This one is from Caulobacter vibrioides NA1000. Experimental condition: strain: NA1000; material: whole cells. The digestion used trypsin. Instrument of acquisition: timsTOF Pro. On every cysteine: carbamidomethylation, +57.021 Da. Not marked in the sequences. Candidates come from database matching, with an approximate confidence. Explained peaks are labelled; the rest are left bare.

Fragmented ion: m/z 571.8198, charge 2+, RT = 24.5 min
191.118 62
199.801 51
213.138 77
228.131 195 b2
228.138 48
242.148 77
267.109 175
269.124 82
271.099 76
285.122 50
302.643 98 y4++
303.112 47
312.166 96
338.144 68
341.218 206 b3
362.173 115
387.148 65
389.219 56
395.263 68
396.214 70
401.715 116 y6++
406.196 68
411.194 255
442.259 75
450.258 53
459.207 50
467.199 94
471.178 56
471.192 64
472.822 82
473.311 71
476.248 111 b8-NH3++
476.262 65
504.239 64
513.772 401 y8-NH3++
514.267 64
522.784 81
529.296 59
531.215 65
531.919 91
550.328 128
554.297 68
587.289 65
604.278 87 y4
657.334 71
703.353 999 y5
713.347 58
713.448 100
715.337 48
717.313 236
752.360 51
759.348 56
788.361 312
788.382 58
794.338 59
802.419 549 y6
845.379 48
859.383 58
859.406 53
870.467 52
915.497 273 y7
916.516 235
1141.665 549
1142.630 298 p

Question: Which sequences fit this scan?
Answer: VQIVVEHYR - 99%

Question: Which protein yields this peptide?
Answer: Type I restriction-modification system restriction subunit (CCNA_00659, A0A0H3C5A5), residues 566 to 574.

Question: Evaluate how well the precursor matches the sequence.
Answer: The calculated m/z is 571.8195, so the error is +0.6 ppm.